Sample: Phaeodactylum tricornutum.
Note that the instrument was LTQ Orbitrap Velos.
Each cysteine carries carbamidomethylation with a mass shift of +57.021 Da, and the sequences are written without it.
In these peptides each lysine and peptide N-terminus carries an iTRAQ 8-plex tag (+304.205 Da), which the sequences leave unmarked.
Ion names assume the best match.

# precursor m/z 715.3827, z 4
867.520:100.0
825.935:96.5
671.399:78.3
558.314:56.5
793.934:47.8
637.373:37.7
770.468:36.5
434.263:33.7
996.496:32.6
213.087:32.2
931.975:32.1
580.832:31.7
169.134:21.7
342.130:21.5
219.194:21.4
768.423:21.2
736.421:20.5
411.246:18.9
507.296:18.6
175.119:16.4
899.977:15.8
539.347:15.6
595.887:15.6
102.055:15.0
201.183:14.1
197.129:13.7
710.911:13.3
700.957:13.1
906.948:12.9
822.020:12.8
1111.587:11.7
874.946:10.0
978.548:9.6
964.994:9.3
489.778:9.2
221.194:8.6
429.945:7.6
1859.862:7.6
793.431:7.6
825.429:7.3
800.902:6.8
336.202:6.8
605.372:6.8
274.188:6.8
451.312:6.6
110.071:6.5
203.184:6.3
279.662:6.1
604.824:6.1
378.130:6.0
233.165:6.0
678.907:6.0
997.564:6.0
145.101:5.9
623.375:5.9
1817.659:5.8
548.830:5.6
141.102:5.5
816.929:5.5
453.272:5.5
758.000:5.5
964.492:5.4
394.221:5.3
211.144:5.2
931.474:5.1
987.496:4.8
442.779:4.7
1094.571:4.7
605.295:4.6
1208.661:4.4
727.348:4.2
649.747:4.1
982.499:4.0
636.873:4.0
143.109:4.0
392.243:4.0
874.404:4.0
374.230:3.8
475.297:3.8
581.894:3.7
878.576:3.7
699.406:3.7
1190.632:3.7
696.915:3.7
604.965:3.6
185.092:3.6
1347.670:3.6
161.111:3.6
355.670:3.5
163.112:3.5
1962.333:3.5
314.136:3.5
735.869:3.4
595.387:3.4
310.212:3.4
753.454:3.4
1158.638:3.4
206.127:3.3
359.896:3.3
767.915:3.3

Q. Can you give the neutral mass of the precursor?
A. 2857.502 Da = 4 × (m/z − 1.00728).

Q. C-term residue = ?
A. Arginine (R).

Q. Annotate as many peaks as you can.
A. 102.055 [E immonium]; 110.071 [H immonium]; 169.134 [internal PV-CO]; 175.119 [y1]; 185.092 [internal DP-CO]; 197.129 [internal PV]; 206.127 [y3(2+)]; 213.087 [internal DP]; 274.188 [y2]; 279.662 [y4(2+)]; 310.212 [internal PVL]; 336.202 [y5(2+)]; 342.130 [internal PDE]; 378.130 [internal FDD]; 394.221 [y3-NH3]; 411.246 [y3]; 434.263 [y7(2+)]; 442.779 [b2(2+)]; 489.778 [y8-H2O(2+)]; 507.296 [b3(2+)]; 558.314 [y4]; 580.832 [b4(2+)]; 604.824 [y10(2+)]; 637.373 [b5(2+)]; 671.399 [y5]; 710.911 [b6(2+)]; 768.423 [b7(2+)]; 770.468 [y6]; 816.929 [b8-H2O(2+)]; 825.935 [b8(2+)]; 867.520 [y7]; 931.975 [b10(2+)]; 978.548 [y8-H2O]; 987.496 [b11-H2O(2+)]; 996.496 [b11(2+)]; 1111.587 [y9]; 1190.632 [y10-H2O]

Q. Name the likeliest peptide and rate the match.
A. M[Oxidation]KEFLFDDPDEPVLFHVR
Confidence in the match: 99%

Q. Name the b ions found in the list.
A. b2, b3, b4, b5, b6, b7, b8, b10 and b11.

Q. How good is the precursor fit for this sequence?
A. That is an error of +2.9 ppm, since the calculated m/z is 715.3806.

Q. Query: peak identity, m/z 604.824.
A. The ion y10(2+) accounts for m/z 604.824: the last 10 residues (PDEPVLFHVR), charge 2+.

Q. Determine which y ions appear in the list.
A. y1, y2, y3, y4, y5, y6, y7, y9 and y10.